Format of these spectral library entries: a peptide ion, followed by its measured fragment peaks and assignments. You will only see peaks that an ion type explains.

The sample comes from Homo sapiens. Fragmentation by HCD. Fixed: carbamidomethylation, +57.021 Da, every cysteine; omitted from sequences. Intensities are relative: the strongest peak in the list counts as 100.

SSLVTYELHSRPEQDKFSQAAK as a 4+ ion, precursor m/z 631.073
110.072	6	Imm-H
129.102	9	y1-18
130.087	7	y1-17
136.076	13	Imm-Y
147.077	25	a2
147.113	10	y1
157.061	5	b2-18
175.072	24	b2
185.165	27	internal LV-28
201.124	16	y2-17
213.160	10	internal LV
218.151	8	y2
237.124	34	internal TY-28
265.118	18	internal TY
270.145	66	b3-18
288.156	27	b3
289.187	6	y3
293.114	8	internal YE
359.230	6	a4
387.225	7	b4
394.162	13	internal TYE
504.278	7	y5
543.610	5	y14^3+
543.947	8	y14^3+ iso1
581.308	12	y15^3+
624.319	14	b16^3+
673.338	6	b17^3+
678.675	34	y17^3+
702.867	5	y12^2+
712.356	100	y18^3+
745.378	52	y19^3+
745.712	78	y19^3+ iso1
779.441	7	y7
783.077	17	y20^3+
783.407	33	y20^3+ iso1
806.410	7	y14-17^2+
814.910	42	y14^2+
871.452	22	y15^2+
927.460	5	b16-17^2+
935.974	26	b16^2+
936.477	34	b16^2+ iso1
1008.995	4	y17-17^2+
1017.508	20	y17^2+
1059.526	4	y18-17^2+
1068.037	19	y18^2+
1068.535	30	y18^2+ iso1
1248.632	5	y11
Estimated probability: 99%

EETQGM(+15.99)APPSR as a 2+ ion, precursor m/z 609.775
175.118	3	y1
205.064	2	internal GM(+15.99)
212.103	2	internal TQ-18
230.113	13	internal TQ
231.097	13	a2
241.082	9	b2-18
259.093	9	b2
262.151	3	y2
287.136	2	internal TQG
342.129	7	b3-18
359.202	16	y3
421.202	9	y8-18^2+
439.228	7	y4-17
456.257	100	y4
470.185	2	b4-18
480.731	3	y9^2+
527.210	18	b5-18
527.293	30	y5
667.354	31	y7-64
674.240	7	b6-18
674.331	9	y6
731.351	59	y7
745.290	2	b7-18
795.411	3	y8-64
859.407	9	y8
896.453	9	y9-64
960.463	12	y9
Estimated probability: 99%

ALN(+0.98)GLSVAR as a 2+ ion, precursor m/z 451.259
157.134	76	a2
175.120	4	y1
185.129	23	b2
240.135	2	internal GLS-18
246.157	3	y2
258.145	2	internal GLS
286.140	2	internal LN(+0.98)G
345.226	4	y3
357.178	2	b4
432.258	23	y4
545.344	6	y5
602.364	15	y6
699.380	4	y7-18
700.369	6	y7-17
717.391	100	y7
Estimated probability: 99%